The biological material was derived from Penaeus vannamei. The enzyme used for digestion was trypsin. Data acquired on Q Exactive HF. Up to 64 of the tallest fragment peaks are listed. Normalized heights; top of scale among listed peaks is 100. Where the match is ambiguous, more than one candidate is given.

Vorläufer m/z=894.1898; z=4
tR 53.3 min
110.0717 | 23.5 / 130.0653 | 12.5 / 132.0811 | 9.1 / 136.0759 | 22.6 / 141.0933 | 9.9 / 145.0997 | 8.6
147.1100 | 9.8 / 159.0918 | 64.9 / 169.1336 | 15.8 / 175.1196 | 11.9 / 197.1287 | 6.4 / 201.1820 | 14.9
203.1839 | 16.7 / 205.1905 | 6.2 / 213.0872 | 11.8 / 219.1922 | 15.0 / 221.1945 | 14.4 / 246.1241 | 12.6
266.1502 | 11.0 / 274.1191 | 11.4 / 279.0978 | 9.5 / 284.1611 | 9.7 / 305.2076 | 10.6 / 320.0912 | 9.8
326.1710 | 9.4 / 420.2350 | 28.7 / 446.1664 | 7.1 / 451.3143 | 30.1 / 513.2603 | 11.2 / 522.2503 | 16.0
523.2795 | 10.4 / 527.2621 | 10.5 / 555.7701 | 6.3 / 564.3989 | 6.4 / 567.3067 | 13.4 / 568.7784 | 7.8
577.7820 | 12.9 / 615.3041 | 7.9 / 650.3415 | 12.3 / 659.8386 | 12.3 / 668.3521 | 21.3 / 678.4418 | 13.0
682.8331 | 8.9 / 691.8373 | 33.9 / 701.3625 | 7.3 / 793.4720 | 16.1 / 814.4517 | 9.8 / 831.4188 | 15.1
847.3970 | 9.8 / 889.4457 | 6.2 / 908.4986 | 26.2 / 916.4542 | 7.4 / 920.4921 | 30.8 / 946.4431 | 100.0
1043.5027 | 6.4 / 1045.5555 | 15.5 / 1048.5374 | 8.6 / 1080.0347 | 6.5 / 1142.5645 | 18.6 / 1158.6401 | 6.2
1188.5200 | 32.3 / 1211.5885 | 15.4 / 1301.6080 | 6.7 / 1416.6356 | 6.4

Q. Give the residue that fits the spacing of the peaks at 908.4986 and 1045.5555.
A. Measured gap 137.0569 versus residue mass 137.0589: a match to histidine (H).

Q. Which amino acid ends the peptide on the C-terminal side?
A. Lysine (K).

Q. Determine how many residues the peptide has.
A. The peptide is 25 residues long.

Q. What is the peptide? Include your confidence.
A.
* [+304.2054]-DFTYDPVSWGDM[+15.9949]PDLINELHN[+0.9840]DNIK[+304.2054]: 0.90

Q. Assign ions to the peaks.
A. 110.0717 (immonium H), 136.0759 (immonium Y), 159.0918 (immonium W), 169.1336 (int PV-CO), 197.1287 (int PV), 213.0872 (int DP), 246.1241 (int SW-CO), 266.1502 (int PVS-H2O), 274.1191 (int SW), 279.0978 (int YD), 284.1611 (int PVS), 320.0912 (int GDM[+15.9949]), 326.1710 (int PDL), 420.2350 (b1), 446.1664 (int SWGD), 451.3143 (y1), 523.2795 (y6²⁺), 527.2621 (int PVSWG), 564.3989 (y2), 567.3067 (b2), 650.3415 (b3-H2O), 668.3521 (b3), 678.4418 (y3), 701.3625 (y9²⁺), 793.4720 (y4), 814.4517 (y11²⁺), 831.4188 (b4), 908.4986 (y5), 920.4921 (y13²⁺), 946.4431 (b5), 1043.5027 (b6), 1045.5555 (y6), 1080.0347 (y16²⁺), 1142.5645 (b7), 1158.6401 (y7), 1211.5885 (b8-H2O)

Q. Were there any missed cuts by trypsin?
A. Zero.

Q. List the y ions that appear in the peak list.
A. y1, y2, y3, y4, y5, y6, y7, y9, y11, y13 and y16.

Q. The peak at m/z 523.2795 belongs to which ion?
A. m/z 523.2795 is y6²⁺: the last 6 residues (HNDNIK), charge 2+.

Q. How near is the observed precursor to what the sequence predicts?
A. Since the calculated m/z is 894.1880, the error works out to +2.0 ppm.